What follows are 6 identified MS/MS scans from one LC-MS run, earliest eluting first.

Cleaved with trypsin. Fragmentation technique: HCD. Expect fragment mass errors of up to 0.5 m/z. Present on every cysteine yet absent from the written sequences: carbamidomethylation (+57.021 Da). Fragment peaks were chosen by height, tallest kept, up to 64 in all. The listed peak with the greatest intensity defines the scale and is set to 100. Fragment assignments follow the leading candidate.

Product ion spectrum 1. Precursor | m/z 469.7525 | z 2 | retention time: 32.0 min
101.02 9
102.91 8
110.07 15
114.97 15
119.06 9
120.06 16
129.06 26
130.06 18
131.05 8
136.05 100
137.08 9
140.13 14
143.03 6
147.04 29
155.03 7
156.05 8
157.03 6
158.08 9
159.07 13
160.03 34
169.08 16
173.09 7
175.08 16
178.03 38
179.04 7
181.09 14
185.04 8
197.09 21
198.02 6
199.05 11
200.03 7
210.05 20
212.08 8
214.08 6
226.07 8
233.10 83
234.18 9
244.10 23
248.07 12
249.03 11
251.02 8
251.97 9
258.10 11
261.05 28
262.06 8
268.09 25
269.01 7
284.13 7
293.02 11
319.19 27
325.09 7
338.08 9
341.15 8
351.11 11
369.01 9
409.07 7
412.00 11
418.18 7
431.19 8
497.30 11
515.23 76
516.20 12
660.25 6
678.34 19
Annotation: {"129.06": "y1-H2O", "147.04": "y1", "233.10": "a2", "248.07": "y2", "258.10": "y5 2+", "261.05": "b2", "319.19": "y3", "418.18": "y4", "515.23": "y5", "516.20": "y5 isotope", "660.25": "y6-H2O", "678.34": "y6"}
Plausible peptides:
1) YPYPVATK (confidence 0.99)
Elemental formula: C46H67N9O12 | Precursor mass error: -0.5 ppm | Share of listed intensity explained: 33%

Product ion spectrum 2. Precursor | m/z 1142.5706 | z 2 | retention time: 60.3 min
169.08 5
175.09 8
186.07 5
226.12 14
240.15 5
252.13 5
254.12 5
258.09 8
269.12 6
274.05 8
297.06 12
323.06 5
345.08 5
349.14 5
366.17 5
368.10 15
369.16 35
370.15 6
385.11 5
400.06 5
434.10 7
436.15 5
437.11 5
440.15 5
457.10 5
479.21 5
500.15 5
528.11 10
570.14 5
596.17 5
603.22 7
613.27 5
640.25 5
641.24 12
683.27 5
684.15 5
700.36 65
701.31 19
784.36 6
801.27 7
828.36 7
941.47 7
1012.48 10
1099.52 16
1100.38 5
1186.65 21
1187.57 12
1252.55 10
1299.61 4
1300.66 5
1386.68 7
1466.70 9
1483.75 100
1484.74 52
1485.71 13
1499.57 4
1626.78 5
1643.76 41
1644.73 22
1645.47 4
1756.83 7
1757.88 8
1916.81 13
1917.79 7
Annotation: {"175.09": "y1", "226.12": "b3", "254.12": "y2-H2O", "269.12": "a4", "297.06": "b4", "368.10": "b5", "369.16": "y3", "370.15": "y3 isotope", "500.15": "a6", "528.11": "b6", "603.22": "y5", "613.27": "a7", "641.24": "b7", "683.27": "y6-NH3", "700.36": "y6", "701.31": "y6 isotope", "801.27": "b8", "828.36": "y7", "941.47": "y8", "1012.48": "y9", "1099.52": "y10", "1100.38": "y10 isotope", "1186.65": "y11", "1187.57": "y11 isotope", "1299.61": "y12", "1386.68": "y13", "1466.70": "y14-NH3", "1483.75": "y14", "1484.74": "y14 isotope", "1626.78": "y15-NH3", "1643.76": "y15", "1644.73": "y15 isotope", "1756.83": "y16", "1757.88": "y16 isotope", "1916.81": "y17", "1917.79": "y17 isotope"}
Plausible peptides:
1) AGPAACLCPSLSSALQPPHPPR (confidence 0.99)
Elemental formula: C98H158N30O29S2 | Precursor mass error: +0.6 ppm | Share of listed intensity explained: 79%

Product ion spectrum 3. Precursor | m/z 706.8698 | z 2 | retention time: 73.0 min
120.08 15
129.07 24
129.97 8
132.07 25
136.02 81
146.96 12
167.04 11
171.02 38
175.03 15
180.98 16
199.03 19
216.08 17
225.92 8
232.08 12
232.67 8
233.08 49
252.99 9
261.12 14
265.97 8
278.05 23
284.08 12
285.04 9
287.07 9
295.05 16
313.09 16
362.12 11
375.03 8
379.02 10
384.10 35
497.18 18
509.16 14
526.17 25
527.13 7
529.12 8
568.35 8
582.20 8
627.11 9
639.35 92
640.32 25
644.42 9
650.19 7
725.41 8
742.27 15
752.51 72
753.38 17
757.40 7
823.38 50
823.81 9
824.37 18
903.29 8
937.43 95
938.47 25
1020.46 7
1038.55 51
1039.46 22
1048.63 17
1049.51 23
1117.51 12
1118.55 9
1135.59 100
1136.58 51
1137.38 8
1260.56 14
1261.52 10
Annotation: {"120.08": "imm. F", "175.03": "y1", "232.08": "y2", "261.12": "b2-NH3", "278.05": "b2", "362.12": "y3-NH3", "375.03": "b3", "379.02": "y3", "509.16": "y4-NH3", "526.17": "y4", "527.13": "y4 isotope", "568.35": "y10 2+", "639.35": "y5", "640.32": "y5 isotope", "752.51": "y6", "753.38": "y6 isotope", "757.40": "b7-NH3", "823.38": "y7", "937.43": "y8", "938.47": "y8 isotope", "1020.46": "y9-H2O", "1038.55": "y9", "1039.46": "y9 isotope", "1135.59": "y10", "1136.58": "y10 isotope"}
Plausible peptides:
1) YNPTNAILFFGR (confidence 0.99)
Elemental formula: C67H97N17O17 | Precursor mass error: +0.2 ppm | Share of listed intensity explained: 55%

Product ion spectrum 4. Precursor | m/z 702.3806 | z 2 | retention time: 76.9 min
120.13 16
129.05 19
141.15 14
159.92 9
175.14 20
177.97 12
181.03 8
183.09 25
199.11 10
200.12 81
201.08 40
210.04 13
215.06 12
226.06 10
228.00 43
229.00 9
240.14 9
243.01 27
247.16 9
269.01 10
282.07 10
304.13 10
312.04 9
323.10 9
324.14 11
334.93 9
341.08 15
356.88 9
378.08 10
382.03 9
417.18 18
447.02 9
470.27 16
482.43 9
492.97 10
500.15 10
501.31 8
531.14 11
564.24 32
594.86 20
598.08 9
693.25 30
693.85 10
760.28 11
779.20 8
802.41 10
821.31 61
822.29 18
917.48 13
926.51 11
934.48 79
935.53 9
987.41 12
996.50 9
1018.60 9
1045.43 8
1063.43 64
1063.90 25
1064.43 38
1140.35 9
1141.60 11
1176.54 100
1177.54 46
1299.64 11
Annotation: {"120.13": "imm. F", "175.14": "y1", "200.12": "a2", "210.04": "b2-H2O", "228.00": "b2", "304.13": "y2", "323.10": "b3-H2O", "324.14": "b3-NH3", "341.08": "b3", "417.18": "y3", "470.27": "b4", "564.24": "y4", "821.31": "y6", "822.29": "y6 isotope", "934.48": "y7", "935.53": "y7 isotope", "987.41": "b8", "1045.43": "y8-H2O", "1063.43": "y8", "1176.54": "y9", "1177.54": "y9 isotope"}
Plausible peptides:
1) NLLELQEFIER (confidence 0.99)
Elemental formula: C63H102N16O20 | Precursor mass error: +0.7 ppm | Share of listed intensity explained: 54%

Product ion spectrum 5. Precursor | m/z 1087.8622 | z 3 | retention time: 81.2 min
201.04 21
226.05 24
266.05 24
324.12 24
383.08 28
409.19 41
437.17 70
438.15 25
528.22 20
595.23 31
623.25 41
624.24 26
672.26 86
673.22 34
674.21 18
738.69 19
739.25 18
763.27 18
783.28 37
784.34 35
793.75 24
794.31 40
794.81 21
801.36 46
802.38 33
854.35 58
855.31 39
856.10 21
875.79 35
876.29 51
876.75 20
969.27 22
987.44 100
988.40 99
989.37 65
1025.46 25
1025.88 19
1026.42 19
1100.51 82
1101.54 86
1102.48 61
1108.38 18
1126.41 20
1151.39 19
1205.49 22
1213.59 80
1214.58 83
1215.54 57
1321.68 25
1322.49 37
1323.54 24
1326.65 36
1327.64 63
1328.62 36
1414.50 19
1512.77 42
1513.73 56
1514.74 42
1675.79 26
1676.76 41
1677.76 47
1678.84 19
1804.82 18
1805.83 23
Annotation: {"201.04": "b2", "383.08": "y3-NH3 or b6-H2O 2+", "437.17": "b4", "438.15": "b4 isotope", "528.22": "y5", "623.25": "b5", "672.26": "y7", "673.22": "y7 isotope", "783.28": "b6", "794.31": "b14 2+", "801.36": "y8", "854.35": "b7", "855.31": "b7 isotope", "875.79": "b15 2+", "987.44": "y9", "1025.46": "b17 2+", "1100.51": "y10", "1108.38": "b10-NH3", "1205.49": "b11-NH3", "1213.59": "y11", "1321.68": "b12", "1326.65": "y12", "1512.77": "y13", "1675.79": "y14"}
Plausible peptides:
1) AEVHWCAPSSPVHQYWLLLWEGSGAPQR (confidence 0.99)
Elemental formula: C150H213N41O40S | Precursor mass error: +1.0 ppm | Share of listed intensity explained: 42%

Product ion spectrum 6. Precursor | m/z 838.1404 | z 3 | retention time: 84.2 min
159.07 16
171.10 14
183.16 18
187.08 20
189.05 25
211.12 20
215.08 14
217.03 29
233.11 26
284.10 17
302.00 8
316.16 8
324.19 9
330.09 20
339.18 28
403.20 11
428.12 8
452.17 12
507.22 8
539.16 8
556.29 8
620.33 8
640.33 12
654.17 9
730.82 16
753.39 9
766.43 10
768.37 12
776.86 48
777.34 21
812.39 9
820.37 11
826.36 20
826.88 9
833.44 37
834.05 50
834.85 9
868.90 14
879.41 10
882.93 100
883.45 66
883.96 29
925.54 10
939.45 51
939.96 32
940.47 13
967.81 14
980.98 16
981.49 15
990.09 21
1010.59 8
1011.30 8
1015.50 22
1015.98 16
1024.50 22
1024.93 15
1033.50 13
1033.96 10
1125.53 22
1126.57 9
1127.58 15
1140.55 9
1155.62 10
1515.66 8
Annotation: {"183.16": "a2", "211.12": "b2", "215.08": "y2-H2O", "233.11": "y2", "324.19": "b3", "330.09": "y3-H2O", "452.17": "b4", "539.16": "b5", "556.29": "b15 3+", "620.33": "b6-H2O", "766.43": "b7", "776.86": "b14 2+", "833.44": "b15 2+", "879.41": "b8-H2O", "882.93": "b16 2+", "939.45": "b17 2+", "990.09": "b18 2+", "1010.59": "b9", "1033.50": "b19 2+", "1125.53": "b10", "1126.57": "b10 isotope", "1140.55": "b21 2+"}
Plausible peptides:
1) LPLQSVKMLDVRGDIVLTSVDTL (confidence 0.99)
Elemental formula: C111H194N28O35S | Precursor mass error: +0.5 ppm | Share of listed intensity explained: 40%